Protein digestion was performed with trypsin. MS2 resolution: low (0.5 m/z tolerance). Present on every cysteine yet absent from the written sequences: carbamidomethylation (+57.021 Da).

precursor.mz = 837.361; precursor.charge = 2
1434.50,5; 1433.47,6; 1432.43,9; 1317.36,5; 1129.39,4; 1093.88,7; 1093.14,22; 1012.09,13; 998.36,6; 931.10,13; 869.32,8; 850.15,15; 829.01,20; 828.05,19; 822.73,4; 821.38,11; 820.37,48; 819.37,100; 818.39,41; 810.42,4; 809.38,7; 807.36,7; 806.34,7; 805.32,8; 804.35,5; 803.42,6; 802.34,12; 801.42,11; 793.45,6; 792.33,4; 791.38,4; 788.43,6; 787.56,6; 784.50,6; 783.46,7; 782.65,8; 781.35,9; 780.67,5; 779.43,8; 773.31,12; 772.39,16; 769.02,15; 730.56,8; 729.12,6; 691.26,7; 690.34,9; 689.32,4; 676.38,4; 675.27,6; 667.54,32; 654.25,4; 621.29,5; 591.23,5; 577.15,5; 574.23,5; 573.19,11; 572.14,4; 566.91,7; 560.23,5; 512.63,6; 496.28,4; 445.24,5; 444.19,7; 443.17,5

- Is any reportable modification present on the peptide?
  No reportable modification.

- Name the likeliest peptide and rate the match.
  {"IKDTSMESQSCMEK": 0.99}

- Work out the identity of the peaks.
  654.25 [y5], 805.32 [b7], 869.32 [y7], 998.36 [y8], 1129.39 [y9], 1317.36 [y11], 1432.43 [y12], 1433.47 [y12 13C]